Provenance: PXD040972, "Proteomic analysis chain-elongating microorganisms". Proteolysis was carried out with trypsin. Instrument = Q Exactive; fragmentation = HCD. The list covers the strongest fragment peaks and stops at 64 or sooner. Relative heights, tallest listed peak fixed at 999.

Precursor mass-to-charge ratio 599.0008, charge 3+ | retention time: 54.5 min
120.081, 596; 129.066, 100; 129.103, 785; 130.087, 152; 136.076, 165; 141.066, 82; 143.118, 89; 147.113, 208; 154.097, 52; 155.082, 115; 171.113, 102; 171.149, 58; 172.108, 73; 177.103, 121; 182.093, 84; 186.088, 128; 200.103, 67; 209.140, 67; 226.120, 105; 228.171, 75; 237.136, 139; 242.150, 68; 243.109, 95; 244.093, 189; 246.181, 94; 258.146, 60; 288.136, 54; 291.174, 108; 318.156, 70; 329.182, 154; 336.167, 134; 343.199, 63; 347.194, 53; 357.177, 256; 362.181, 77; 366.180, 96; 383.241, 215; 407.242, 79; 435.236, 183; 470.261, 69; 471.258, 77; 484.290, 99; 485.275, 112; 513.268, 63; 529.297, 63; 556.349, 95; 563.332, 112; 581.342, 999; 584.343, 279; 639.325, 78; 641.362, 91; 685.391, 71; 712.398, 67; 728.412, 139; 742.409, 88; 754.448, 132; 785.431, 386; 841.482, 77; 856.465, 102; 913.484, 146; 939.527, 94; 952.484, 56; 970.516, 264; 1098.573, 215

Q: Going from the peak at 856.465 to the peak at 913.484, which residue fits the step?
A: The distance between the peaks is 57.019, which fits the residue mass of glycine (G), 57.021.

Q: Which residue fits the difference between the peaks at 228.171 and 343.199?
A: The separation is 115.028, consistent with aspartate (D) at residue mass 115.027.

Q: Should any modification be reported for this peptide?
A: No, there is none to report.

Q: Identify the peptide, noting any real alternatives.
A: VKDAGIIGAGGAGFPTHVK
Reliability: 99%

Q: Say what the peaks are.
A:
imm(F): 120.081
internal AG: 129.066
y1-18: 129.103
y1-17: 130.087
internal GI-28: 143.118
y1: 147.113
internal GI: 171.113
internal GAG: 186.088
internal HV-28: 209.140
b2: 228.171
internal HV: 237.136
internal AGI: 242.150
internal GAGG: 243.109
internal DAG: 244.093
y2: 246.181
y5^2: 291.174
internal PTH-18: 318.156
internal PTH: 336.167
b3: 343.199
internal DAGI: 357.177
y3: 383.241
internal PTHV: 435.236
b5: 471.258
y4: 484.290
a6: 556.349
y5-18: 563.332
y5: 581.342
b6: 584.343
y6: 728.412
b8: 754.448
y7: 785.431
y8: 856.465
y9: 913.484
b11: 939.527
y10: 970.516
y12: 1098.573

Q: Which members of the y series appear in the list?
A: y1, y2, y3, y4, y5, y6, y7, y8, y9, y10 and y12.

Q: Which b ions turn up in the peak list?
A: b2, b3, b5, b6, b8 and b11.

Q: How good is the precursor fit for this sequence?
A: The error is +1.0 ppm, given a calculated m/z of 599.0002.